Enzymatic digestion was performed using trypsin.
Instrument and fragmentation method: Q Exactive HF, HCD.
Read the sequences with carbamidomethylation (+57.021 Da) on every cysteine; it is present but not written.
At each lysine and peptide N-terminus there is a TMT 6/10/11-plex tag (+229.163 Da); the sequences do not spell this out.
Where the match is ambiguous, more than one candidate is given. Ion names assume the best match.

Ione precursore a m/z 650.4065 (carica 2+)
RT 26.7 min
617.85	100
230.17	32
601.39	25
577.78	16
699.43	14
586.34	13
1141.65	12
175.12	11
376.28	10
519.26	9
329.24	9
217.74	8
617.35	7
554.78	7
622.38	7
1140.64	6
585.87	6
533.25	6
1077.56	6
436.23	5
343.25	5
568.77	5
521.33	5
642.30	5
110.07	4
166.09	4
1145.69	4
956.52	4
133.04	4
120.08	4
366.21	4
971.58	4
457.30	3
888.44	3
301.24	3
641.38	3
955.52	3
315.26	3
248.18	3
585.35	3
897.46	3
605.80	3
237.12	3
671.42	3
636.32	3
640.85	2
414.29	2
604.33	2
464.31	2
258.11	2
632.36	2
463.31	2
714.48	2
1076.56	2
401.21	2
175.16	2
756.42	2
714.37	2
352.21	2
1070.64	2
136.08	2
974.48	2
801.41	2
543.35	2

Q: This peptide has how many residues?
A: 7 amino acid residues.

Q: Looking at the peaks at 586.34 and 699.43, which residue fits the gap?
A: The distance between the peaks is 113.09, which fits the residue mass of leucine or isoleucine (L/I), 113.08.

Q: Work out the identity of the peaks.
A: y1 = 376.28, y3 = 601.39, y4 = 714.48, y6 = 971.58, b1 = 329.24, b2 = 457.30, b3 = 586.34, b4 = 699.43, a1 = 301.24, intact tag = 230.17

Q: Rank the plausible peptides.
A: {"VQEIPQK": "confident, 98%"}